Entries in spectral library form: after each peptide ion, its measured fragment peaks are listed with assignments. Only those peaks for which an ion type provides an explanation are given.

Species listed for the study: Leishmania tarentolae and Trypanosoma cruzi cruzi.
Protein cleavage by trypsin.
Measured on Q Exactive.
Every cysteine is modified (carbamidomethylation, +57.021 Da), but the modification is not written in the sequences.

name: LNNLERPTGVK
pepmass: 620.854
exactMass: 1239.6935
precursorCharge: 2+
peak_list:
  - mz: 86.097
    intensity: 1.00
    ann: "L/I immonium"
  - mz: 87.056
    intensity: 0.10
    ann: "N immonium"
  - mz: 129.102
    intensity: 0.41
    ann: "y1-H2O"
  - mz: 130.087
    intensity: 0.36
    ann: "y1-NH3"
  - mz: 147.113
    intensity: 0.68
    ann: "y1"
  - mz: 200.140
    intensity: 0.14
    ann: "a2"
  - mz: 211.108
    intensity: 0.13
    ann: "b2-NH3"
  - mz: 228.133
    intensity: 0.39
    ann: "b2"
  - mz: 229.092
    intensity: 0.09
    ann: "int NN"
  - mz: 246.181
    intensity: 0.08
    ann: "y2"
  - mz: 342.177
    intensity: 0.22
    ann: "b3"
  - mz: 501.301
    intensity: 0.11
    ann: "y5"
  - mz: 564.313
    intensity: 0.07
    ann: "y10++"
  - mz: 657.401
    intensity: 0.09
    ann: "y6"
  - mz: 786.444
    intensity: 0.20
    ann: "y7"
  - mz: 899.528
    intensity: 0.16
    ann: "y8"
  - mz: 995.524
    intensity: 0.12
    ann: "b9"
  - mz: 1013.567
    intensity: 0.32
    ann: "y9"
  - mz: 1066.592
    intensity: 0.15
    ann: "a10"
  - mz: 1094.591
    intensity: 0.16
    ann: "b10"
  - mz: 1127.608
    intensity: 0.11
    ann: "y10"
Confidence: 0.99

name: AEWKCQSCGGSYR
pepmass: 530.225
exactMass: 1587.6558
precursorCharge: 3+
peak_list:
  - mz: 133.042
    intensity: 0.23
    ann: "C(cam) immonium"
  - mz: 136.075
    intensity: 0.27
    ann: "Y immonium"
  - mz: 159.091
    intensity: 0.48
    ann: "W immonium"
  - mz: 173.092
    intensity: 0.61
    ann: "a2"
  - mz: 175.119
    intensity: 0.65
    ann: "y1"
  - mz: 201.087
    intensity: 0.38
    ann: "b2"
  - mz: 482.236
    intensity: 0.23
    ann: "y4"
  - mz: 521.251
    intensity: 0.28
    ann: "y5-H2O"
  - mz: 539.257
    intensity: 1.00
    ann: "y5"
  - mz: 699.287
    intensity: 0.48
    ann: "y6"
  - mz: 786.313
    intensity: 0.40
    ann: "y7"
  - mz: 1074.407
    intensity: 0.73
    ann: "y9"
Confidence: 0.99

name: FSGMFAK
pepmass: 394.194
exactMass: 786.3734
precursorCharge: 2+
peak_list:
  - mz: 84.081
    intensity: 0.03
    ann: "K-NH3 immonium"
  - mz: 104.053
    intensity: 0.04
    ann: "M immonium"
  - mz: 120.081
    intensity: 1.00
    ann: "F immonium"
  - mz: 129.102
    intensity: 0.04
    ann: "y1-H2O"
  - mz: 130.086
    intensity: 0.02
    ann: "y1-NH3"
  - mz: 147.113
    intensity: 0.06
    ann: "y1"
  - mz: 200.139
    intensity: 0.01
    ann: "y2-H2O"
  - mz: 207.113
    intensity: 0.12
    ann: "a2"
  - mz: 218.150
    intensity: 0.09
    ann: "y2"
  - mz: 235.108
    intensity: 0.02
    ann: "b2"
  - mz: 274.118
    intensity: 0.02
    ann: "b3-H2O"
  - mz: 276.101
    intensity: 0.04
    ann: "int SGM"
  - mz: 336.138
    intensity: 0.03
    ann: "int GMF"
  - mz: 365.215
    intensity: 0.07
    ann: "y3"
  - mz: 423.171
    intensity: 0.01
    ann: "b4"
  - mz: 553.277
    intensity: 0.05
    ann: "y5"
  - mz: 640.308
    intensity: 0.09
    ann: "y6"
Confidence: 0.99